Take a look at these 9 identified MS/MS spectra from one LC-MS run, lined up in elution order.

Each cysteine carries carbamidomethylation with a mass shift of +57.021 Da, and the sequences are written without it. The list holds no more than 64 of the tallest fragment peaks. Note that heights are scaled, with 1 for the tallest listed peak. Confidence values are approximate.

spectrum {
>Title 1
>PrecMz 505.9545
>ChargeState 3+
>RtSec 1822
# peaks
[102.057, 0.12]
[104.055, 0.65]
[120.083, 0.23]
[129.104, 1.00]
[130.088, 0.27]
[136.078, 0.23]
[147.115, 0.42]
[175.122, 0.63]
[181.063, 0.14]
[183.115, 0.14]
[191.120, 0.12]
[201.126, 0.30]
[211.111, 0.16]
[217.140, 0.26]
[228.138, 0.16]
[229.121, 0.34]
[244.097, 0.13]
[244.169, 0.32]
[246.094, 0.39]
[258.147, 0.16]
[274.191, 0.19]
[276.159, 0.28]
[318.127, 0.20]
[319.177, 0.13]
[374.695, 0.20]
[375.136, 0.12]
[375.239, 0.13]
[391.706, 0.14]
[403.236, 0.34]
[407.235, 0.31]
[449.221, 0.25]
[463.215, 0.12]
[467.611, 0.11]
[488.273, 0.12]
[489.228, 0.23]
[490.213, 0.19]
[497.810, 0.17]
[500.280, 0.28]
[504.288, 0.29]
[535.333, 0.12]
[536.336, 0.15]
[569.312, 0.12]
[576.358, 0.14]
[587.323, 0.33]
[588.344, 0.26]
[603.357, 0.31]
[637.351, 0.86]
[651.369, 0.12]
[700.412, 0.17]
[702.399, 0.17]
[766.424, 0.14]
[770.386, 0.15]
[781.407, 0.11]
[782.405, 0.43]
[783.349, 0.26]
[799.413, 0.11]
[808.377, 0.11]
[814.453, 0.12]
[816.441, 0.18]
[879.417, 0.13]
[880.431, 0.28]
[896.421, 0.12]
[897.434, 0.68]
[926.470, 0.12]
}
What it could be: {"DRITTINNGKLDR": "99%"}
Explained intensity: 16%
Matched peaks:
175.122: y1
403.236: y3
702.399: y6
816.441: y7
467.611: y12^3+
587.323: b5
700.412: b6
814.453: b7
799.413: y7-NH3
569.312: b5-H2O
500.280: prec-NH3^3+

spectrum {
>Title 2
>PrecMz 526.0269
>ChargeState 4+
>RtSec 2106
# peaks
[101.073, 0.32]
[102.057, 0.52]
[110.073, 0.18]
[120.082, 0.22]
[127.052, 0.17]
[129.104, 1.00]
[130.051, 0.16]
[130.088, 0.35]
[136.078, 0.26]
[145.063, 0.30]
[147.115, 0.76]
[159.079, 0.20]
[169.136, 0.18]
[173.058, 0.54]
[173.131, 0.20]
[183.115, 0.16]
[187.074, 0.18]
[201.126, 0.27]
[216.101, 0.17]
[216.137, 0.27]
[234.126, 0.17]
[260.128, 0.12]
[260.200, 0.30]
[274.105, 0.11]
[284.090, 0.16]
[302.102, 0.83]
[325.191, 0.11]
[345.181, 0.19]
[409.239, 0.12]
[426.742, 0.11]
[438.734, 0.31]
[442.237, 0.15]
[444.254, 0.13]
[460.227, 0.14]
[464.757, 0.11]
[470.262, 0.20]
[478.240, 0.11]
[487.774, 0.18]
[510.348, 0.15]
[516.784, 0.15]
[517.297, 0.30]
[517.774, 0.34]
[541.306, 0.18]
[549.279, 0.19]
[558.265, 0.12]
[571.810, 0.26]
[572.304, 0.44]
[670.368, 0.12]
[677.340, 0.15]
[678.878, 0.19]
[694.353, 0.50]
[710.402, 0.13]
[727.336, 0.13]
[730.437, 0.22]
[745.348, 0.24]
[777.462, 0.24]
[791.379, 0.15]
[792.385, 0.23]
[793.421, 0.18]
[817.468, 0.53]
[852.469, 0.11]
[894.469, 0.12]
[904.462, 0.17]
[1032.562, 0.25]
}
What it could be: {"DGEVSKEPVQSQSGYHIIK": "99%"}
Explained intensity: 62%
Matched peaks:
147.115: y1
260.200: y2
510.348: y4
730.437: y6
817.468: y7
409.239: y7^2+
1032.562: y9
516.784: y9^2+
678.878: y12^2+
173.058: b2
302.102: b3
745.348: b7
129.104: y1-H2O
130.088: y1-NH3
464.757: y8-NH3^2+
571.810: y10-H2O^2+
572.304: y10-NH3^2+
670.368: y12-NH3^2+
284.090: b3-H2O
727.336: b7-H2O
145.063: a2
274.105: a3
187.074: internal GE
216.101: internal QS
216.137: internal SK
325.191: internal PVQ
345.181: internal SKE
442.237: internal SKEP
444.254: internal EVSK
101.073: Imm-Q
102.057: Imm-E
110.073: Imm-H
136.078: Imm-Y
Further peaks fit a co-eluting peptide: TGTVTMDVTK/2 at m/z 526.77, with b2 159.079, b3 260.128, y6 694.353, y7 793.421, y8 894.469

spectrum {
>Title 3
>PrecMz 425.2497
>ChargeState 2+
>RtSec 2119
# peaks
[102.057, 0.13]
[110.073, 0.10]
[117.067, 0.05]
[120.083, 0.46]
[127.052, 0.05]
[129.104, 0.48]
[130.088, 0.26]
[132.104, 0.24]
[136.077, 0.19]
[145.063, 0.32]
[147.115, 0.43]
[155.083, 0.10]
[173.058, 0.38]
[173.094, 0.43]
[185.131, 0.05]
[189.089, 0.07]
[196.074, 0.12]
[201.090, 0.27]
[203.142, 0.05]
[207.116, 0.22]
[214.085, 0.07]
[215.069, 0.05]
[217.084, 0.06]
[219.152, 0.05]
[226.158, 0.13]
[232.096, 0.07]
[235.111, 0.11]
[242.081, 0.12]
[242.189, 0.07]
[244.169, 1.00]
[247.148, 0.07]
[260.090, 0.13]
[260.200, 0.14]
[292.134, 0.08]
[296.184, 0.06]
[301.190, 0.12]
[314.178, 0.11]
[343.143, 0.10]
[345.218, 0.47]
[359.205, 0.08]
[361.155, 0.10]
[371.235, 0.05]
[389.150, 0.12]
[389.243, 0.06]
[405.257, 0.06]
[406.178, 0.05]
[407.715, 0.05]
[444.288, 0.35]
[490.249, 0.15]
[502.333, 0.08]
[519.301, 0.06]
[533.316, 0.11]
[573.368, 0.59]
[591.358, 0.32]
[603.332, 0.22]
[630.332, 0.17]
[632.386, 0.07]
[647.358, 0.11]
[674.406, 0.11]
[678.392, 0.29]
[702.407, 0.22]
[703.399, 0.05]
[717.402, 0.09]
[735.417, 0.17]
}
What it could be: {"KIYQNAL": "90%"}
Explained intensity: 9%
Matched peaks:
132.104: y1
203.142: y2
242.189: b2
405.257: b3
533.316: b4
647.358: b5
185.131: y2-H2O
630.332: b5-NH3
136.077: Imm-Y

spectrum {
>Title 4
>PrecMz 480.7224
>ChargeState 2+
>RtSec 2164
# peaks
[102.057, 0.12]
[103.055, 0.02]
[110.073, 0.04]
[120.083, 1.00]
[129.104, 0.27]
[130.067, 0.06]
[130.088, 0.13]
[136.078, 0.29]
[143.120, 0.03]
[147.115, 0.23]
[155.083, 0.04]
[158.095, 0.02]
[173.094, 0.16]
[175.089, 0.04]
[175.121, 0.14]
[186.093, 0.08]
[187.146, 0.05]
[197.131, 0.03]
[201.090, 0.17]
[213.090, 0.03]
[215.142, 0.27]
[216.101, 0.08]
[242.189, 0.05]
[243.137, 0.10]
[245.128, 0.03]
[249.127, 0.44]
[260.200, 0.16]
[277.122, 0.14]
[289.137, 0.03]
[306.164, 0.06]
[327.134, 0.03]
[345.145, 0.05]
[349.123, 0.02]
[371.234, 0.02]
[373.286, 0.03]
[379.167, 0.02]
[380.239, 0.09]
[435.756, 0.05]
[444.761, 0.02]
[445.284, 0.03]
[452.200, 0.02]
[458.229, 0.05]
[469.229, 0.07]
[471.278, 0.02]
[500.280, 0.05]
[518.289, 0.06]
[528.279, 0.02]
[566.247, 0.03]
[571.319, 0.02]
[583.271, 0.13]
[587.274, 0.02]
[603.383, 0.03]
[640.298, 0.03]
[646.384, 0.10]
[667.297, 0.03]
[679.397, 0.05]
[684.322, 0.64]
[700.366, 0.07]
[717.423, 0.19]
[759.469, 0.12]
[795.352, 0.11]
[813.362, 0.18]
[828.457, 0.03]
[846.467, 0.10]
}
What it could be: {"FETNYMR": "99%"}
Explained intensity: 53%
Matched peaks:
175.121: y1
306.164: y2
469.229: y3
583.271: y4
684.322: y5
813.362: y6
277.122: b2
158.095: y1-NH3
289.137: y2-NH3
452.200: y3-NH3
566.247: y4-NH3
667.297: y5-NH3
795.352: y6-H2O
249.127: a2
216.101: internal TN
327.134: internal ETN-H2O
345.145: internal ETN
379.167: internal TNY
102.057: Imm-E
120.083: Imm-F
136.078: Imm-Y
Further peaks fit a co-eluting peptide: LENTEIIK/2 at m/z 480.28, with y1 147.115, b2 243.137, y2 260.200, y3 373.286, b4 458.229, b5 587.274, y5 603.383, y6 717.423, y7 846.467

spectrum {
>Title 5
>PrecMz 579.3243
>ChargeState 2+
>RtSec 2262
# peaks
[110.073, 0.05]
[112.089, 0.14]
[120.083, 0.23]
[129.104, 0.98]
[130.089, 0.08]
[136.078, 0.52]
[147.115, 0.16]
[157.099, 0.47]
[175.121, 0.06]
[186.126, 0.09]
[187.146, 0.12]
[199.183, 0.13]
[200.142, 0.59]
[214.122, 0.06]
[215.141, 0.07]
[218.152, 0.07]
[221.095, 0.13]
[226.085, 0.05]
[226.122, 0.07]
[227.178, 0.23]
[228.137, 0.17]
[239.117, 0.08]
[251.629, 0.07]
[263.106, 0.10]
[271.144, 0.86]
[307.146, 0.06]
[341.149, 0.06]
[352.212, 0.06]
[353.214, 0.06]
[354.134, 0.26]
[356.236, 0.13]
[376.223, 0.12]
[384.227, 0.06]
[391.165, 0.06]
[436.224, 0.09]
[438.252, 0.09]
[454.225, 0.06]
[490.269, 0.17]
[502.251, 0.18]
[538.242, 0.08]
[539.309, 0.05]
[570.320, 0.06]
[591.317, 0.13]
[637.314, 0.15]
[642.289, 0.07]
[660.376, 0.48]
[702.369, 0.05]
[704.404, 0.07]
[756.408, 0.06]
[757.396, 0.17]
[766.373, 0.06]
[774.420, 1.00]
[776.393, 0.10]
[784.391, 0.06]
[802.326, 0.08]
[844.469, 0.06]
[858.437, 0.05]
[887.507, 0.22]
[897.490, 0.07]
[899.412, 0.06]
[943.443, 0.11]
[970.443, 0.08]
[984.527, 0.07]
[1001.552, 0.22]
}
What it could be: {"GVNINGLNGTAK": "99%"}
Explained intensity: 59%
Matched peaks:
147.115: y1
218.152: y2
376.223: y4
490.269: y5
660.376: y7
774.420: y8
887.507: y9
1001.552: y10
157.099: b2
271.144: b3
384.227: b4
130.089: y1-NH3
200.142: y2-H2O
756.408: y8-H2O
757.396: y8-NH3
984.527: y10-NH3
129.104: a2
356.236: a4
570.320: prec-H2O^2+
186.126: internal VN-CO
214.122: internal VN
228.137: internal NI

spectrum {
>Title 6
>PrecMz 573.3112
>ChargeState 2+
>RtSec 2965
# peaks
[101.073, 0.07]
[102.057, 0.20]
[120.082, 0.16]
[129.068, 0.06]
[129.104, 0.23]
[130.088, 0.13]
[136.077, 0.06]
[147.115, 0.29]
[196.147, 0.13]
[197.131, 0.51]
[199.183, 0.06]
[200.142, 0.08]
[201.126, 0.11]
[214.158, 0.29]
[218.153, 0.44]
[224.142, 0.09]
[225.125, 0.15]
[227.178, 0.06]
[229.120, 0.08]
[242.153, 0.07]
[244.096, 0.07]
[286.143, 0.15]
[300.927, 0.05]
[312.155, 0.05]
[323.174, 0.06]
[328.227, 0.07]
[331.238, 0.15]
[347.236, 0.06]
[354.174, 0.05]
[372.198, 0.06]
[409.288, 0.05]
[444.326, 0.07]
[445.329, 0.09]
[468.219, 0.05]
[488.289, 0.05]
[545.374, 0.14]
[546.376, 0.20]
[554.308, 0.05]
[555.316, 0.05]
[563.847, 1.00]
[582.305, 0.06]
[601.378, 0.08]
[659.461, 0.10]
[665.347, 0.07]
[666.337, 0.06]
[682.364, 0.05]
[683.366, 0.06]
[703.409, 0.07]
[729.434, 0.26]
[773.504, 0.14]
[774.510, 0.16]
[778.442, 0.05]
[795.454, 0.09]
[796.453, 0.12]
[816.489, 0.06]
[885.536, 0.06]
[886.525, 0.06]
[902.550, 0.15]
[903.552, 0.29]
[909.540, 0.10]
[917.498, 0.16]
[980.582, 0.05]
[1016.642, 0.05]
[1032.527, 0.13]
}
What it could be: {"IDGMGALEIAR": "90%"}
Explained intensity: 15%
Matched peaks:
488.289: y4
601.378: y5
729.434: y7
917.498: y9
1032.527: y10
229.120: b2
286.143: b3
201.126: a2
102.057: Imm-E

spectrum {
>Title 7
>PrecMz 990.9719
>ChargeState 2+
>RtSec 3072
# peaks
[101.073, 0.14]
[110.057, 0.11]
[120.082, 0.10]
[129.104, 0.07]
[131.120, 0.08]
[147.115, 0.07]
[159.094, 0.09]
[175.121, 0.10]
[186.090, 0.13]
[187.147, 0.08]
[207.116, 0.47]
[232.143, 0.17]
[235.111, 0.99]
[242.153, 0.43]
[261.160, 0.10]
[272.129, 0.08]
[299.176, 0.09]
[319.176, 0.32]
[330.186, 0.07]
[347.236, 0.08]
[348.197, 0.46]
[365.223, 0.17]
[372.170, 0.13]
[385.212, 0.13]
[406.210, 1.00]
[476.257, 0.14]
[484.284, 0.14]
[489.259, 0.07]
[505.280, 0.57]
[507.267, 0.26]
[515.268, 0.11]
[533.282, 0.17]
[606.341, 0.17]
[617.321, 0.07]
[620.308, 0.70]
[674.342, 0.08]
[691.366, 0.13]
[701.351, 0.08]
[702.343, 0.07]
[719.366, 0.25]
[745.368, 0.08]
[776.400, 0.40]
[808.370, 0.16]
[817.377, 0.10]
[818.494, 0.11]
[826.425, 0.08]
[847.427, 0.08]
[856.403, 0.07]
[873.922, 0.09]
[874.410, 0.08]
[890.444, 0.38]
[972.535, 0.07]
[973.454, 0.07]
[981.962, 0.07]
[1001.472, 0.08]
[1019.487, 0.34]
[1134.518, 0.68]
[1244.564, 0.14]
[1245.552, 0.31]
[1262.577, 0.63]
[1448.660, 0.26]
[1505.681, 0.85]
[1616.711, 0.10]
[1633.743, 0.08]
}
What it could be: {"SFLQGWQDENGVDVSSGR": "99%"}
Explained intensity: 84%
Matched peaks:
175.121: y1
232.143: y2
319.176: y3
406.210: y4
505.280: y5
620.308: y6
776.400: y8
890.444: y9
1019.487: y10
1134.518: y11
1262.577: y12
1448.660: y13
1505.681: y14
1633.743: y15
817.377: y15^2+
873.922: y16^2+
235.111: b2
348.197: b3
476.257: b4
533.282: b5
719.366: b6
847.427: b7
1001.472: y10-H2O
1244.564: y12-H2O
1245.552: y12-NH3
1616.711: y15-NH3
808.370: y15-H2O^2+
330.186: b3-H2O
515.268: b5-H2O
701.351: b6-H2O
207.116: a2
691.366: a6
981.962: prec-H2O^2+
186.090: internal QG
242.153: internal LQ
272.129: internal GVD
299.176: internal LQG
372.170: internal QGW
101.073: Imm-Q
120.082: Imm-F
159.094: Imm-W

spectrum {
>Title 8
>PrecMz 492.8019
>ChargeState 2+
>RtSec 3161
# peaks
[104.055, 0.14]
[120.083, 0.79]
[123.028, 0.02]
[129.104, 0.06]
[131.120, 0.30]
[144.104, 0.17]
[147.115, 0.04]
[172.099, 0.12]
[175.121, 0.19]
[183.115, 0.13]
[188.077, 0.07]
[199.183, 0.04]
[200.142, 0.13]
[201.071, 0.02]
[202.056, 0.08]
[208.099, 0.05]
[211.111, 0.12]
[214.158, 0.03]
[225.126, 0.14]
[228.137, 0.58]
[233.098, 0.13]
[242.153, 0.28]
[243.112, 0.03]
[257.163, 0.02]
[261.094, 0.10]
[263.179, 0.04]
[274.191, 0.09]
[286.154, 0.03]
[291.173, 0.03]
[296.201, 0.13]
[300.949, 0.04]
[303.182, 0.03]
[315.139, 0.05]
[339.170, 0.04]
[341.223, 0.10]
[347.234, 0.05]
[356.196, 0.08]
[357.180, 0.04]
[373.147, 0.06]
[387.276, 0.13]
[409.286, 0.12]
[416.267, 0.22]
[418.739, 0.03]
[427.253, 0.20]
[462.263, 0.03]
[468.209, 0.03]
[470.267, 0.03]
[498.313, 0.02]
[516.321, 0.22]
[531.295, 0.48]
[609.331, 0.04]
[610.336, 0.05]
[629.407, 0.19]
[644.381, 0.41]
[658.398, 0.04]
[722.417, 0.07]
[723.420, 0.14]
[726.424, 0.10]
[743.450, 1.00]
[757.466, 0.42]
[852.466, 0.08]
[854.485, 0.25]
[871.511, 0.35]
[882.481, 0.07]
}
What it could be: {"LNLLDLQR": "99%"}
Explained intensity: 38%
Matched peaks:
175.121: y1
303.182: y2
416.267: y3
531.295: y4
644.381: y5
757.466: y6
871.511: y7
228.137: b2
341.223: b3
286.154: y2-NH3
854.485: y7-NH3
427.253: y7-H2O^2+
211.111: b2-NH3
200.142: a2
357.180: internal DLQ
470.267: internal LDLQ
Further peaks fit a co-eluting peptide: MELFDSLK/2 at m/z 491.76, with y1 147.115, b2 261.094, y3 347.234, y4 462.263, y5 609.331, y6 722.417

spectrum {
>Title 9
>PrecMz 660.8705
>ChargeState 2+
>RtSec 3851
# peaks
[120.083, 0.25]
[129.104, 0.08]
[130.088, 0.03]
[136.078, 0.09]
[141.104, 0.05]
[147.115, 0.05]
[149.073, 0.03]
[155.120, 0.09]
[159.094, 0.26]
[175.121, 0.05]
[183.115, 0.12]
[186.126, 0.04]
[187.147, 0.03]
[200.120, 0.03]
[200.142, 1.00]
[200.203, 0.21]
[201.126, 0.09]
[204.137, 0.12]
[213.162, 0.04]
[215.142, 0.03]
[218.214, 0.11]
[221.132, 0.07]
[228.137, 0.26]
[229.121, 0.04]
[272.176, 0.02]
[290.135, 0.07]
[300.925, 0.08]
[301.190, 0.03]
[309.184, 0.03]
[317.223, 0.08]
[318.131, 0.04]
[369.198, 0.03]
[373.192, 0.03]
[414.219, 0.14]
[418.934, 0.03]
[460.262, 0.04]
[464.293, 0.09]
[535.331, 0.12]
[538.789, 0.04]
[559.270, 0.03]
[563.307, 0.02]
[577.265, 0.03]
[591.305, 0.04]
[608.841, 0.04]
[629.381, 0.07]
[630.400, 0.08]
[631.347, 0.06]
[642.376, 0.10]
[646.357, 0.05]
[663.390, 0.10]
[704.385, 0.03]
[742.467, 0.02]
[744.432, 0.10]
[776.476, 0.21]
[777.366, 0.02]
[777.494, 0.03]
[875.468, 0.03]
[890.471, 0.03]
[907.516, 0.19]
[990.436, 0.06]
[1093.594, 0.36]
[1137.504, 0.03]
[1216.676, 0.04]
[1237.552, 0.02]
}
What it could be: {"NIWMLQAFIGK": "99%"}
Explained intensity: 61%
Matched peaks:
147.115: y1
204.137: y2
317.223: y3
464.293: y4
535.331: y5
663.390: y6
776.476: y7
907.516: y8
1093.594: y9
228.137: b2
414.219: b3
129.104: y1-H2O
130.088: y1-NH3
186.126: y2-H2O
538.789: y9-NH3^2+
200.142: a2
290.135: internal WM-CO
318.131: internal WM
373.192: internal MLQ
460.262: internal LQAF
120.083: Imm-F
159.094: Imm-W

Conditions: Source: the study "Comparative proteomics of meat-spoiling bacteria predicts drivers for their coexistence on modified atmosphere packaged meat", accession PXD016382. The sample: material: bacterial cells; medium: meat simulation medium; time: exponential growth phase. Peptides were generated by digestion with trypsin. Measured on Q Exactive HF-X (HCD).